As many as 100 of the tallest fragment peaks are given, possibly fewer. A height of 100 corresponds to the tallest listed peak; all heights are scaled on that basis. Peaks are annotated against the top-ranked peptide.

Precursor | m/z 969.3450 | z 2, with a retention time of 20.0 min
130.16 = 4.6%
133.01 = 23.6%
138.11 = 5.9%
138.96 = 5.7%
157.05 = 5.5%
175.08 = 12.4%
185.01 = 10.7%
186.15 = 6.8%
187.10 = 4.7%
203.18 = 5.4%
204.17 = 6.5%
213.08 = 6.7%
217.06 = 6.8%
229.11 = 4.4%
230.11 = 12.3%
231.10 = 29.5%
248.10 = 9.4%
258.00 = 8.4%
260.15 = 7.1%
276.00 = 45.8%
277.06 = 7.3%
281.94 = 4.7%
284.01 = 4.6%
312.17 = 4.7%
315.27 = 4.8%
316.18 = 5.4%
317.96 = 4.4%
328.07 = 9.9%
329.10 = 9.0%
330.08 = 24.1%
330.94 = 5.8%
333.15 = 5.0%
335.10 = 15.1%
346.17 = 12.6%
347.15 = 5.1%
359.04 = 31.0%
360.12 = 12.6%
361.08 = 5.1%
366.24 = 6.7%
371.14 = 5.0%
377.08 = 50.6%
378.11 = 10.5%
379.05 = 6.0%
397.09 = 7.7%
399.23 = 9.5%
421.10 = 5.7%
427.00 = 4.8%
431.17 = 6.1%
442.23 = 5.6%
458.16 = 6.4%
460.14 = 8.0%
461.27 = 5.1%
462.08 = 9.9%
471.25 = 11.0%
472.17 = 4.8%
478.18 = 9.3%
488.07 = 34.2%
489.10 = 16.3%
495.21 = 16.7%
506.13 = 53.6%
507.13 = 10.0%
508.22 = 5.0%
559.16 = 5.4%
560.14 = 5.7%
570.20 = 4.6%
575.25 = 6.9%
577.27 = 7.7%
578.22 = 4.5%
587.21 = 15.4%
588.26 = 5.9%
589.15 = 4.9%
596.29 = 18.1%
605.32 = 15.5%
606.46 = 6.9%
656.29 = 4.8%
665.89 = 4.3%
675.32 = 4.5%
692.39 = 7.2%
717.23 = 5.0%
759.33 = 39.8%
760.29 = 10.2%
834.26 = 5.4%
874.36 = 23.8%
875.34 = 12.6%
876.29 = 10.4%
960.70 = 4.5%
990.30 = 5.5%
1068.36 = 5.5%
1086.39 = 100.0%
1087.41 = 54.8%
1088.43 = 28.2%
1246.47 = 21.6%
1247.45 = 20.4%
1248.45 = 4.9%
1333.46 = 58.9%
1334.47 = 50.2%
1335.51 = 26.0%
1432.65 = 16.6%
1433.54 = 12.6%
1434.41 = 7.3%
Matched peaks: 133.01 [a1] | 157.05 [y1-H2O] | 175.08 [y1] | 248.10 [a2] | 258.00 [b2-H2O] | 276.00 [b2] | 335.10 [y2] | 359.04 [b3-H2O] | 377.08 [b3] | 378.11 [b3+i] | 478.18 [a4 or y3-NH3] | 488.07 [b4-H2O] | 495.21 [y3] | 506.13 [b4] | 507.13 [b4+i] | 577.27 [a5] | 587.21 [b5-H2O] | 596.29 [y4] | 605.32 [b5] | 606.46 [b5+i] | 692.39 [b6] | 759.33 [y5] | 760.29 [y5+i] | 834.26 [b7-H2O] | 874.36 [y6] | 875.34 [y6+i] | 1068.36 [y8-H2O] | 1086.39 [y8] | 1087.41 [y8+i] | 1246.47 [y9] | 1247.45 [y9+i] | 1333.46 [y10] | 1334.47 [y10+i] | 1432.65 [y11] | 1433.54 [y11+i]
Sequence: C[Carbamidomethyl]DTEVSC[Carbamidomethyl]PDDYTC[Carbamidomethyl]C[Carbamidomethyl]R - high, 99%
PTMs: carbamidomethylation on C1, carbamidomethylation on C7, carbamidomethylation on C13 and carbamidomethylation on C14; Chemical formula: C73H112N22O32S4; Calculated monoisotopic mass: 1936.6696 Da; Mass error: +3.0 ppm; Share of listed intensity explained: 62%; Bonds covered: 12 of 14; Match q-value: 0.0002; Neutral mass: 1936.675 Da

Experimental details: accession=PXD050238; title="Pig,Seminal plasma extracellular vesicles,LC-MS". Origin (species): Sus scrofa domesticus. The digesting enzyme was trypsin. Spectra from Orbitrap Fusion, fragmentation method HCD. Low-resolution MS/MS; allow 0.5 m/z on fragment masses.